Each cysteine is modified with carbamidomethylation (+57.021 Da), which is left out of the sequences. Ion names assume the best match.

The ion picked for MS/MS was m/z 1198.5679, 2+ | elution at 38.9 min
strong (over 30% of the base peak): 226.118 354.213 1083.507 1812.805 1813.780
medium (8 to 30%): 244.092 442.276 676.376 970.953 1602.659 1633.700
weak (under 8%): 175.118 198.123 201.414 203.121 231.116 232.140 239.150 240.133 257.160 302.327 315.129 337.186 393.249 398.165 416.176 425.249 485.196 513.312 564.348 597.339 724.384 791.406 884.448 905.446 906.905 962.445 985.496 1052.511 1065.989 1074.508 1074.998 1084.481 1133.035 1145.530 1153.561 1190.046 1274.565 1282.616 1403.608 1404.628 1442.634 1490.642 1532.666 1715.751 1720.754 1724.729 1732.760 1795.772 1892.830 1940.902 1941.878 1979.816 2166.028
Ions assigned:
ion	m/z
y1	175.12
y2	232.14
y4	442.28
y5	513.31
y6	676.38
y7	791.41
y8	905.45
y9	1052.51
y10	1153.56
y11	1282.62
y12	1442.63
y13	1602.66
y14	1715.75
y15	1812.81
y15^2+	906.91
y16	1940.90
y16^2+	970.95
y18	2166.03
y18^2+	1083.51
y19^2+	1133.04
b2	231.12
b14	1720.75
y4-NH3	425.25
y15-NH3	1795.77
y16-NH3^2+	962.45
y18-H2O^2+	1074.51
y18-NH3^2+	1075.00
a2	203.12
precursor-NH3^2+	1190.05
int(PQ-CO)	198.12
int(PQ)	226.12
int(QK)	257.16
int(PQK)	354.21
int(PQKPL)	564.35
int(PQKPLC)	724.38
Top candidate: MVPQKPLCCETFNDYAPLGR, probability 99%
Mods: only the fixed ones | Calculated monoisotopic mass: 2395.1123 Da | Intensity explained: 74% | Cleavages seen: 17 of 19 | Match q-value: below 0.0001 | Precursor neutral mass: 2395.121 Da

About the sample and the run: The biological material was derived from Giardia duodenalis assemblage B. Sample conditions: strain: WBC6; material: trophozoites; genotype: wild type (untransfected); medium: modified TYI-S-33. Digestion protease: trypsin. The peptide ions were fragmented by HCD; the mass spectrometer was Q Exactive HF.